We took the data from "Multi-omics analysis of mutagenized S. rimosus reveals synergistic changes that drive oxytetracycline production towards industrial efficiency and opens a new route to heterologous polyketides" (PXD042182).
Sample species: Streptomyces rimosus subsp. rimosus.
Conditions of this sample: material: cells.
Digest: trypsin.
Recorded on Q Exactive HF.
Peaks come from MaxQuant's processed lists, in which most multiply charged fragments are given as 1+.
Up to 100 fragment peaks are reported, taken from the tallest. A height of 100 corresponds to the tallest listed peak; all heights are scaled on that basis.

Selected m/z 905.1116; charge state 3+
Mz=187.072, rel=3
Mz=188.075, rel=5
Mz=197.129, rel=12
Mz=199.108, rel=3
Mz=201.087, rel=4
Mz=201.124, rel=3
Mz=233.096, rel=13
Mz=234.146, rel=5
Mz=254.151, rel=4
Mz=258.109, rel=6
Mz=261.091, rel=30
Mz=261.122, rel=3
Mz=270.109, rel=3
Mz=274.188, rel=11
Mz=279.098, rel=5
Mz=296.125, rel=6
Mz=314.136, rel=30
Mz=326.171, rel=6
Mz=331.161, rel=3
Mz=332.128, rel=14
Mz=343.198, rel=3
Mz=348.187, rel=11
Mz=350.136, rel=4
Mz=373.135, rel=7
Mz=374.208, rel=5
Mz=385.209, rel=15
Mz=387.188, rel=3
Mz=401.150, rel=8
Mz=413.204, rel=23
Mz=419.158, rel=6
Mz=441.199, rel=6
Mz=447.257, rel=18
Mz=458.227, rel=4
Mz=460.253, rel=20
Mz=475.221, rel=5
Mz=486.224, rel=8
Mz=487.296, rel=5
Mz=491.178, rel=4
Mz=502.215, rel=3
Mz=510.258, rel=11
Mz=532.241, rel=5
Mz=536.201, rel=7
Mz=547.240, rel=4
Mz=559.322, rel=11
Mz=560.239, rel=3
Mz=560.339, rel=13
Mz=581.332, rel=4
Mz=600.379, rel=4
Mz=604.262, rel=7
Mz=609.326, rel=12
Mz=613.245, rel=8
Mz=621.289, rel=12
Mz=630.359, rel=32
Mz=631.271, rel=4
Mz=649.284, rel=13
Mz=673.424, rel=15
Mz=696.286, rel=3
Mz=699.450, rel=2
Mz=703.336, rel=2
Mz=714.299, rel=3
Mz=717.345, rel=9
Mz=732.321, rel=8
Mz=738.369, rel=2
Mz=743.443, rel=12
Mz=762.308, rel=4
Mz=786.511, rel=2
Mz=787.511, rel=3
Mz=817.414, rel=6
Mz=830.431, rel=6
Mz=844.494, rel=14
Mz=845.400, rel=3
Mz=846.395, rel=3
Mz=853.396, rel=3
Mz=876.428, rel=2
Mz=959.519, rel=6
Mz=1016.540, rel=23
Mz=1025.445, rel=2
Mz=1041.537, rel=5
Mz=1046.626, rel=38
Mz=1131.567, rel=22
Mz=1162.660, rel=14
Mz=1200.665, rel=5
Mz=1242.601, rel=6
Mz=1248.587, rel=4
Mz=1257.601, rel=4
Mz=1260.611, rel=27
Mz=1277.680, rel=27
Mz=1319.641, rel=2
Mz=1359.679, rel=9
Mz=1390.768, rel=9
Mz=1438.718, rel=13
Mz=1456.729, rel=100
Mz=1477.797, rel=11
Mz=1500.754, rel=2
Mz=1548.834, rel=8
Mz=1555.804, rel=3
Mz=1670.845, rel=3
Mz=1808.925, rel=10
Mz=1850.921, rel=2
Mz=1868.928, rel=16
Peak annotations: 187.072 -> int(DA); 197.129 -> int(PV); 199.108 -> int(PT); 201.087 -> int(AE); 258.109 -> int(AEG); 261.091 -> b2-H2O; 274.188 -> y2; 279.098 -> b2; 296.125 -> int(PTD-H2O); 314.136 -> int(PTD); 326.171 -> int(PVE); 332.128 -> b3-H2O; 350.136 -> b3; 373.135 -> int(DAEG); 385.209 -> int(VGEV); 387.188 -> int(GDTI); 413.204 -> int(VPTD); 441.199 -> int(PVED); 460.253 -> y4; 510.258 -> int(PVPTD); 536.201 -> b5; 559.322 -> y5; 609.326 -> int(PVPTDV); 613.245 -> int(PVEDGD); 621.289 -> a6; 630.359 -> y6; 631.271 -> b6-H2O; 649.284 -> b6; 743.443 -> y7; 817.414 -> a8; 844.494 -> y8; 845.400 -> b8; 959.519 -> y9; 1016.540 -> y10; 1131.567 -> y11; 1242.601 -> y12-H2O; 1257.601 -> b12; 1260.611 -> y12; 1359.679 -> y13; 1438.718 -> y14-H2O; 1456.729 -> y14; 1555.804 -> y15; 1850.921 -> y18-H2O; 1868.928 -> y18
Peptide candidates:
#1 YDAEGIPVPTDVPVEDGDTIAVGEVR, probability 0.99
Elemental formula: C118H185N29O44 | Bond coverage: 18 of 25 | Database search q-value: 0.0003 | Measured neutral mass: 2712.313 Da